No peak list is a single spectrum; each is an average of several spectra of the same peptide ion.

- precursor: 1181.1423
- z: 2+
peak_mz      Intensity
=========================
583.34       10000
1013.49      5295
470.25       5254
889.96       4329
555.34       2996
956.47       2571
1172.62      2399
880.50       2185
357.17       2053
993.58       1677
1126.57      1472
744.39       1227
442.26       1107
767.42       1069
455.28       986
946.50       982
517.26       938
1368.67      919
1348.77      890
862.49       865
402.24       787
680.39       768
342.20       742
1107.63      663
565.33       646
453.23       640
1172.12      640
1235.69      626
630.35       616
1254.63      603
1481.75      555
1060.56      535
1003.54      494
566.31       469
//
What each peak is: y(3) +NLR = 402.24, y(4) +D = 517.26, y(5) +L = 630.35, y(6) +N = 744.39, y(8) +PD = 956.47, y(9) +G = 1013.49, y(10) +L = 1126.57, y(11) +Q = 1254.63, y(12) +N = 1368.67, y(13) +I = 1481.75, y(16)(2+) +PSI = 889.96, y(17)(2+) +L = 946.50, y(19)(2+) +DL = 1060.56, b(3) +LQD = 357.17, b(4) +L = 470.25, b(5) +L = 583.34, b(6) +P = 680.39, b(7) +S = 767.42, b(8) +I = 880.50, b(9) +I = 993.58, b(10) +N = 1107.63, b(11) +Q = 1235.69, b(12) +L = 1348.77, b(4)-NH3 = 453.23, b(5)-H2O = 565.33, b(5)-NH3 = 566.31, b(8)-H2O = 862.49, a(4) = 442.26, a(5) = 555.34, parent-H2O(2+) = 1172.12, parent-NH3(2+) = 1172.62, internal DLL = 342.20
Peptide: LQDLLPSIINQLGPDNLDNLR
Estimated probability: 99%
PTMs: none
Chemical formula: C103H173N29O34
Calculated mass: 2360.2700 Da
Share of listed intensity explained: 97%
Cleavages seen: 16 of 20

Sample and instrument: Biological source: Zea mays. The peptide ions were fragmented by CID.